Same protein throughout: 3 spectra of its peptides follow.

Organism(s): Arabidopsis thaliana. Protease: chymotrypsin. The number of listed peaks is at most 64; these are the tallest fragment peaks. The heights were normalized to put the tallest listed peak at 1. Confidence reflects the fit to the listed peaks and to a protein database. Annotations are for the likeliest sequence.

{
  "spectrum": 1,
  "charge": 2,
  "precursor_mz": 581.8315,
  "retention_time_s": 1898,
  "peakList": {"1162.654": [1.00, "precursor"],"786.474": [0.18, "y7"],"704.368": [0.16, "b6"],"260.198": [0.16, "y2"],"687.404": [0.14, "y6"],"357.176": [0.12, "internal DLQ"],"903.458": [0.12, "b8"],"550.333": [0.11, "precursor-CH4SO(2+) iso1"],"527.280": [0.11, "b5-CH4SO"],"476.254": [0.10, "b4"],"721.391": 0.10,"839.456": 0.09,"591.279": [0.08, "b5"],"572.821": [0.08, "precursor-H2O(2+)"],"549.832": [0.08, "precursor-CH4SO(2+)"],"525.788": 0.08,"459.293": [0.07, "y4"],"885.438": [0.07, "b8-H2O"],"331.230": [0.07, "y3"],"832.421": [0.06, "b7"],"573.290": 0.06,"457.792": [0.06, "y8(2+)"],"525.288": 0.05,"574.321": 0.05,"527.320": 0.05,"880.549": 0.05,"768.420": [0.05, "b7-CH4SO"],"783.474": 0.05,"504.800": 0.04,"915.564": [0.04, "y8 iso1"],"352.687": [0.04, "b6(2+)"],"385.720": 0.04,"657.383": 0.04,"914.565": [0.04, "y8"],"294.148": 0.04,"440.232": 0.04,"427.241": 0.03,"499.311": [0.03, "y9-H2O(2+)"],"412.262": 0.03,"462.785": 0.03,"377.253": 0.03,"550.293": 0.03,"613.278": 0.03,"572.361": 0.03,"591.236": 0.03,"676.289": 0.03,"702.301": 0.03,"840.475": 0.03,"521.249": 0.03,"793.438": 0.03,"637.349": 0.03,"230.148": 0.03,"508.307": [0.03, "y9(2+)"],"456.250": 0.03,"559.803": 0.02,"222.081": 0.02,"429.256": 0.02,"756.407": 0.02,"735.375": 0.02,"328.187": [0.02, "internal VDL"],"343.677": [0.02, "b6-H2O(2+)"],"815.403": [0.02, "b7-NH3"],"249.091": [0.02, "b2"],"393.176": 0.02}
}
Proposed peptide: M[Oxidation]TKVDLQAKL 99%

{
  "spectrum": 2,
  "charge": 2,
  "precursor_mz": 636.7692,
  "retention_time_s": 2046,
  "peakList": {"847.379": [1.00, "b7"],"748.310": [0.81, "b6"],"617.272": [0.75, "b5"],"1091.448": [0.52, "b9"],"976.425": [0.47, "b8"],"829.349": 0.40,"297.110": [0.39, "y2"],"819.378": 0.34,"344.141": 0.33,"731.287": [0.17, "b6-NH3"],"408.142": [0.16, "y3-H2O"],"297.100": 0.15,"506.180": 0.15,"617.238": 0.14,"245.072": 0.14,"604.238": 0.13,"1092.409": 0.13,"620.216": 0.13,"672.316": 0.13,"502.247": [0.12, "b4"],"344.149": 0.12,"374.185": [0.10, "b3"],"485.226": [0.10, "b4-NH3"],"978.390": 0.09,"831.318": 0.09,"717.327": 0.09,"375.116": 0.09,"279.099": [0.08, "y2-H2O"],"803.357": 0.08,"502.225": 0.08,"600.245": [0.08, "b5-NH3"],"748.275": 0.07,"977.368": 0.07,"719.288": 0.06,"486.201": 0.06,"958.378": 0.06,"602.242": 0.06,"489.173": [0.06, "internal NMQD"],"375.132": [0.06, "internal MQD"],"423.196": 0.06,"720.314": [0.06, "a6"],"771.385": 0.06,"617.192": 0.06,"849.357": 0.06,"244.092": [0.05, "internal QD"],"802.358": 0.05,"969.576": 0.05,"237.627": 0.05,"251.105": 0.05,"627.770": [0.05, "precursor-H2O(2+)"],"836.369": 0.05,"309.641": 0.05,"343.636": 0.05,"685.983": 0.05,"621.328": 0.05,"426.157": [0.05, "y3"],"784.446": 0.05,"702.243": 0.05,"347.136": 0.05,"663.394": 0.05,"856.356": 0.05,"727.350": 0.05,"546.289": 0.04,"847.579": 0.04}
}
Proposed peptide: KNMQDMVEDY 99%

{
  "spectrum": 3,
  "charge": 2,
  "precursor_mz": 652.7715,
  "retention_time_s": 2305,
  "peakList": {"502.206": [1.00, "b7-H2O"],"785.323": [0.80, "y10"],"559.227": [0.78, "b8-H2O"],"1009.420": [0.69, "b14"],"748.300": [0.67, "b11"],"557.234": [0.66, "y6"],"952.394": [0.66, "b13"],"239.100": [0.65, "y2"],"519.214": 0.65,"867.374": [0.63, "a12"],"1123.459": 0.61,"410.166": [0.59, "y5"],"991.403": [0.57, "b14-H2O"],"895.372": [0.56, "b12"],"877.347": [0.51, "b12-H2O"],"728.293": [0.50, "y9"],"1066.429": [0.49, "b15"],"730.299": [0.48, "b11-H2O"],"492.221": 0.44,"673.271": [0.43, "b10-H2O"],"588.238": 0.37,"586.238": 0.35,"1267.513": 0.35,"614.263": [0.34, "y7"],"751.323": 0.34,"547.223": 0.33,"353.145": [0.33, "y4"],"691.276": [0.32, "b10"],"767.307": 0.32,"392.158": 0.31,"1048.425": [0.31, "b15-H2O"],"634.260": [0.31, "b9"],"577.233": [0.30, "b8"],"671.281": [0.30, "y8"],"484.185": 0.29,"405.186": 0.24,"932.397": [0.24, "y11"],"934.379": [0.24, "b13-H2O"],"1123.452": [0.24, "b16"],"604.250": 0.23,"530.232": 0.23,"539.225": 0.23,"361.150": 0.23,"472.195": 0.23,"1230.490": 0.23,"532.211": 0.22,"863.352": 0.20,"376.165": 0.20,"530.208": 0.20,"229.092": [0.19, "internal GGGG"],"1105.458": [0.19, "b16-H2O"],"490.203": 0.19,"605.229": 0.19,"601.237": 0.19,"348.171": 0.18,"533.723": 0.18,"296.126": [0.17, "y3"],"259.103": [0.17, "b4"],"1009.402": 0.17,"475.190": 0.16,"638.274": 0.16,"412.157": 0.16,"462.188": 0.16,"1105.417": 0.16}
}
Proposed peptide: GSGGGGFGGGGFGGGGY 99%

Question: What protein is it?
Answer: Keratin, type II cytoskeletal 1 (KRT1, P04264, Homo sapiens).

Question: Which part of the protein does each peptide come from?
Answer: GSGGGGFGGGGFGGGGY (123-139), KNMQDMVEDY (257-266), MTKVDLQAKL (296-305).

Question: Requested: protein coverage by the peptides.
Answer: 37 out of 644 residues (6%).